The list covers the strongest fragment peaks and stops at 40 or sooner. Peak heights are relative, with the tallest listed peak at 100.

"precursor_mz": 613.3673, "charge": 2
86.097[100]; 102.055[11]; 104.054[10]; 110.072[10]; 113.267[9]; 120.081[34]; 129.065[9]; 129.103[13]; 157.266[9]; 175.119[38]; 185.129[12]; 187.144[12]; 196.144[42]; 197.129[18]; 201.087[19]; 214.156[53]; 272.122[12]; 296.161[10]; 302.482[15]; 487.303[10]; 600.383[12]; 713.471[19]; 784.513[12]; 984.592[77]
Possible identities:
  QIAEALLAVAAR: 99%
Modifications: none | Theoretical neutral mass: 1224.7190 Da | Share of listed intensity explained: 66% | Backbone bonds with an ion: 6 of 11 | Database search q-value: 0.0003 | Neutral mass: 1224.720 Da | Residues whose order the peaks leave open: Q1-I2, A3-E4, A8-A11
Peak labels: Imm-L/I 86.097 | Imm-E 102.055 | y1 175.119 | internal-IA 185.129 | internal-AE 201.087 | a2 214.156 | b3-17 296.161 | y5 487.303 | y6 600.383 | y7 713.471 | y8 784.513 | y10 984.592

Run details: Sampled organism(s): Microbacterium sp. The proteins were cleaved with trypsin. Measurements were performed with Q Exactive HF as the instrument.